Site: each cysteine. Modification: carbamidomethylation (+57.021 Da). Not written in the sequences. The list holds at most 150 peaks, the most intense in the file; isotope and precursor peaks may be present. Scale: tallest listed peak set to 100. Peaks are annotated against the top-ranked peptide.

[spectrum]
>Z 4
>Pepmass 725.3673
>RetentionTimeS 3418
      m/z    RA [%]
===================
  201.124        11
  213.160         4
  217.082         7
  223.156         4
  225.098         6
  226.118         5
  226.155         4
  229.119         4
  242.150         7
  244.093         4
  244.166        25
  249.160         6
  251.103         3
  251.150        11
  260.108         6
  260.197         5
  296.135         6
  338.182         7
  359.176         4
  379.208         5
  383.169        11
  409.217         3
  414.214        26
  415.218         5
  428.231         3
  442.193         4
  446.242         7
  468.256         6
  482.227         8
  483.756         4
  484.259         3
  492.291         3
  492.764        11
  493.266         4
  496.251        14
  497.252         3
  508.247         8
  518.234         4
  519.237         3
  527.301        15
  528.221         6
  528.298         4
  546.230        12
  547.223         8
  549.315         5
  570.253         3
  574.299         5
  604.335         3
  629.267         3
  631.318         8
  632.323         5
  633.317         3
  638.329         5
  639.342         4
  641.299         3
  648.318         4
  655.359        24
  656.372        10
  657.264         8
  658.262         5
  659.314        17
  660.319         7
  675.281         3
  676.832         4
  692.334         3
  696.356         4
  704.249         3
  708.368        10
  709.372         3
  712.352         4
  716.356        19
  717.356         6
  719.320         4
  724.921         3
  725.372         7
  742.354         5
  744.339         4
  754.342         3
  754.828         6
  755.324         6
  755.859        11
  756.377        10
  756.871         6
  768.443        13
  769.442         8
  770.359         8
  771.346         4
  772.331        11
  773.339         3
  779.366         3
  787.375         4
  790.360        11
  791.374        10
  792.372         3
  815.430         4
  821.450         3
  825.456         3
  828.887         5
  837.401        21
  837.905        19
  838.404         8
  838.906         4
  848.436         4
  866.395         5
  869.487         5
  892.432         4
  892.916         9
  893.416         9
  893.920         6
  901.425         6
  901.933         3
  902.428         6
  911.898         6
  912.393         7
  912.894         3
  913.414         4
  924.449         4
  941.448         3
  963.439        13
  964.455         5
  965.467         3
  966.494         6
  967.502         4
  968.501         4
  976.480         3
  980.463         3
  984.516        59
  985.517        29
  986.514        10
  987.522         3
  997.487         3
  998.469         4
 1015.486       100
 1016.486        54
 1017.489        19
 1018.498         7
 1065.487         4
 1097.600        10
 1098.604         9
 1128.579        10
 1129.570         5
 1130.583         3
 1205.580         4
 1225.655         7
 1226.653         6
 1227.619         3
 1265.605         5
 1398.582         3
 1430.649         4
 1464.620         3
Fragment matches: 244.166 y2, 446.242 y3, 574.299 y4, 790.360 y6, 1015.486 y8, 508.247 y8^2+, 1128.579 y9, 1265.605 y10, 633.317 y10^2+, 676.832 y11^2+, 712.352 y12^2+, 755.859 y13^2+, 837.401 y14^2+, 901.425 y15^2+, 791.374 y20^3+, 414.214 b3, 527.301 b4, 655.359 b5, 768.443 b6, 869.487 b7, 984.516 b8, 492.764 b8^2+, 1097.600 b9, 1225.655 b10, 226.155 y2-H2O, 428.231 y3-H2O, 997.487 y8-H2O, 998.469 y8-NH3, 828.887 y14-NH3^2+, 892.432 y15-H2O^2+, 892.916 y15-NH3^2+, 638.329 b5-NH3, 966.494 b8-H2O, 483.756 b8-H2O^2+, 604.335 b10-H2O^2+, 249.160 a2, 725.372 prec^4+, 201.124 internal-DI-CO, 217.082 internal-TD, 223.156 internal-IH-CO, 225.098 internal-SH, 226.118 internal-PQ, 229.119 internal-DI, 242.150 internal-LQ, 251.103 internal-YS, 251.150 internal-IH, 296.135 internal-ASH, 338.182 internal-SHI, 379.208 internal-HLQ, 383.169 internal-SASH, 409.217 internal-ASHI, 442.193 internal-PQSE, 492.291 internal-IHLQ, 570.253 internal-PQSEQ, 772.331 internal-PQSEQW[Oxidation], 415.218 b3 isotope, 484.259 b8-H2O^2+ isotope, 493.266 b8^2+ isotope, 769.442 b6 isotope, 773.339 internal-PQSEQW[Oxidation] isotope, 837.905 y14^2+ isotope, 838.404 y14^2+ 2nd isotope, 838.906 y14^2+ 3rd isotope, 893.416 y15-NH3^2+ isotope, 893.920 y15-NH3^2+ 2nd isotope, 901.933 y15^2+ isotope, 902.428 y15^2+ 2nd isotope, 967.502 b8-H2O isotope, 968.501 b8-H2O 2nd isotope, 985.517 b8 isotope, 986.514 b8 2nd isotope, 987.522 b8 3rd isotope, 1016.486 y8 isotope, 1017.489 y8 2nd isotope, 1018.498 y8 3rd isotope, 1098.604 b9 isotope, 1226.653 b10 isotope
Best match: YIHLQLTDIQYSASHIPQSEQW[Oxidation]PK [good, 85%]; alternatively another sequence or form [speculative, 15%]
Mods: oxidation on W22 | Molecular formula: C132H196N34O40 | Error: +1.8 ppm | Matched intensity: 67% | Backbone bonds with an ion: 18 of 23

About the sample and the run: Digestion: trypsin. Fragmented using HCD.